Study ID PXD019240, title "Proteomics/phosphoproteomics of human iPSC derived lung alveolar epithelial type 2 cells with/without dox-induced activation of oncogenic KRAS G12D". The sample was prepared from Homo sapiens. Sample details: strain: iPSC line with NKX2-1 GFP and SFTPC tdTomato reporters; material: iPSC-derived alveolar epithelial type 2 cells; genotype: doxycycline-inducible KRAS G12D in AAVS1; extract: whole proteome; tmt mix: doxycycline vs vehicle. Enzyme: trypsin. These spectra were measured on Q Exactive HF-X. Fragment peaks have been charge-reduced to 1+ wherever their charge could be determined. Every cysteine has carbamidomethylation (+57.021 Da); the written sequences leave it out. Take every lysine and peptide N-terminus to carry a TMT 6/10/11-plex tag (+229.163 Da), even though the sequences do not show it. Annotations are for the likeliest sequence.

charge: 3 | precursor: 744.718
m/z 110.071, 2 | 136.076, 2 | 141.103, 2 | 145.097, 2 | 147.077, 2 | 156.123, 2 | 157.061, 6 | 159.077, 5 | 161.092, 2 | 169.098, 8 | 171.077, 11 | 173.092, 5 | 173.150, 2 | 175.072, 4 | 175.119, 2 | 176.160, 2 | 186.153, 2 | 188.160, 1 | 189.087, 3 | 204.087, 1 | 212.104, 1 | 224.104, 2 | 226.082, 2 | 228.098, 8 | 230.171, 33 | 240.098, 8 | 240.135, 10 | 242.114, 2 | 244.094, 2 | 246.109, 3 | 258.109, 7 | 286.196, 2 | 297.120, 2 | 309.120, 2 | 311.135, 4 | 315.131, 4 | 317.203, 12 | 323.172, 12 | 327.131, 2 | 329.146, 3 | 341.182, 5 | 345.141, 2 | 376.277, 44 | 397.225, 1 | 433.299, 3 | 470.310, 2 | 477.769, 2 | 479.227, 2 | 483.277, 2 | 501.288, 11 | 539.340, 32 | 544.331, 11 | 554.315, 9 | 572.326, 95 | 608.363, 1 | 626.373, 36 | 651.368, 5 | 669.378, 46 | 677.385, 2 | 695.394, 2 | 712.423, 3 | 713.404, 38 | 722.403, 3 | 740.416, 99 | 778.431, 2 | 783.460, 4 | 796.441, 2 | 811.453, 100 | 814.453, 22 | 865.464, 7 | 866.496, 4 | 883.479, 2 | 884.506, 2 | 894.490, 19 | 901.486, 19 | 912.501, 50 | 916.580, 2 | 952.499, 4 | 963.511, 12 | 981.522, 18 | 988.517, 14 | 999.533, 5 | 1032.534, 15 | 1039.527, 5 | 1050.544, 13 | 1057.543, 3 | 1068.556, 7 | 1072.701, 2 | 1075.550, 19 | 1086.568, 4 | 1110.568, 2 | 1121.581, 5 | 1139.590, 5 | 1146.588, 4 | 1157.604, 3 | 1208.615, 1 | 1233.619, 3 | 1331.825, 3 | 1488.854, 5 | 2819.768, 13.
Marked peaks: 376.277 (y1) | 539.340 (y2) | 626.373 (y3) | 713.404 (y4) | 814.453 (y5) | 901.486 (y6) | 988.517 (y7) | 1075.550 (y8) | 1146.588 (y9) | 1233.619 (y10) | 317.203 (b1) | 501.288 (b3) | 572.326 (b4) | 669.378 (b5) | 740.416 (b6) | 811.453 (b7) | 912.501 (b8) | 999.533 (b9) | 1086.568 (b10) | 1157.604 (b11) | 608.363 (y3-H2O) | 695.394 (y4-H2O) | 796.441 (y5-H2O) | 883.479 (y6-H2O) | 1057.543 (y8-H2O) | 483.277 (b3-H2O) | 554.315 (b4-H2O) | 651.368 (b5-H2O) | 722.403 (b6-H2O) | 894.490 (b8-H2O) | 981.522 (b9-H2O) | 1068.556 (b10-H2O) | 1139.590 (b11-H2O) | 544.331 (a4) | 712.423 (a6) | 783.460 (a7) | 884.506 (a8) | 141.103 (internal-AP-CO) | 145.097 (internal-AT-CO) | 147.077 (internal-SS-CO) | 157.061 (internal-SS-H2O) | 159.077 (internal-SA) | 161.092 (internal-TS-CO) | 169.098 (internal-AP) | 171.077 (internal-TS-H2O) | 173.092 (internal-AT) | 175.072 (internal-SS) | 189.087 (internal-TS) | 228.098 (internal-SSA-H2O) | 240.135 (internal-APA) | 246.109 (internal-SSA) | 341.182 (internal-PAAT) | 136.076 (immonium Y) | 230.171 (whole tag)
First choice: SPSAPAATSSASSSTSSYK
Match confidence: very strong
Modifications: only the fixed ones
Theoretical neutral mass: 2231.1323 Da
Matched intensity: 83%
Bonds covered: 17 of 18
Protein match: Leucine-rich repeat-containing protein 41 (LRRC41, Q15345)
Taxon: Homo sapiens
Residues the ladder does not order: P2-S3